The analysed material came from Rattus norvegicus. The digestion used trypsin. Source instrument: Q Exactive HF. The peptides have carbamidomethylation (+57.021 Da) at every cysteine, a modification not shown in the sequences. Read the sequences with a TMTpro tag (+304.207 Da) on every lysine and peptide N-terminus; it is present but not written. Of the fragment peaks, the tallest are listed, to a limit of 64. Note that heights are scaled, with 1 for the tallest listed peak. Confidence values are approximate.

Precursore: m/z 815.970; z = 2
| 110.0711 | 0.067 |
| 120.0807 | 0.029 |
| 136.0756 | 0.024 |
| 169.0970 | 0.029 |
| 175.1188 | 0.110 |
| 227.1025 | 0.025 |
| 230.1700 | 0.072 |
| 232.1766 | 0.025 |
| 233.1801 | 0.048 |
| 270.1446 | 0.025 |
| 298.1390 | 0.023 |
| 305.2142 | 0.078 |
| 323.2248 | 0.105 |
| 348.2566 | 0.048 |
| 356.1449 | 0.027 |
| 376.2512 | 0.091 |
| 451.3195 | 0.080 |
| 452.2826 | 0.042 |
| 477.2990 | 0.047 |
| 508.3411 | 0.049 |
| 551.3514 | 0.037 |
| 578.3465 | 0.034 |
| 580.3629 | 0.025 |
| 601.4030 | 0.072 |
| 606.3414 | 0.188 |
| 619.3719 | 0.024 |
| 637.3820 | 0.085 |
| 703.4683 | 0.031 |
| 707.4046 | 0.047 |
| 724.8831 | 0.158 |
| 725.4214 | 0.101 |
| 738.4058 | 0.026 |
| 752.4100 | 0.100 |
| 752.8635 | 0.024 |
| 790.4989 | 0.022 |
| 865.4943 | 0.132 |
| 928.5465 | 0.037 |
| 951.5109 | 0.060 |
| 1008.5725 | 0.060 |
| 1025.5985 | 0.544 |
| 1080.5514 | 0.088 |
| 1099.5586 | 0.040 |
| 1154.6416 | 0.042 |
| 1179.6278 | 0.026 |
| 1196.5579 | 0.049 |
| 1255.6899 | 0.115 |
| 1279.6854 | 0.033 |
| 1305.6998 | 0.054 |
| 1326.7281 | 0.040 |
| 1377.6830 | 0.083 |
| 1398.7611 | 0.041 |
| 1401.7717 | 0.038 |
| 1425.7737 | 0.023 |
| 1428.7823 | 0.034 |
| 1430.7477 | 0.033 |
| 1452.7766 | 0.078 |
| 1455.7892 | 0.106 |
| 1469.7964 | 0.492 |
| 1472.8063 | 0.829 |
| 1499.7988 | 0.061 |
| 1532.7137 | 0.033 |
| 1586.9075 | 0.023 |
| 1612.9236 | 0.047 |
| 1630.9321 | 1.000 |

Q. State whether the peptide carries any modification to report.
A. No modification to report.

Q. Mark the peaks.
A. 175.1188 [y1], 601.4030 [y5], 928.5465 [y8], 1025.5985 [y9], 1154.6416 [y10], 1255.6899 [y11], 376.2512 [b1], 477.2990 [b2], 606.3414 [b3], 1008.5725 [y9-17], 1099.5586 [b8-18], 348.2566 [a1], 578.3465 [a3], 1630.9321 [p], 305.2142 [cleaved tag]

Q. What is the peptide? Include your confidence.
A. ATEPPTESLLLR [secure, 99%]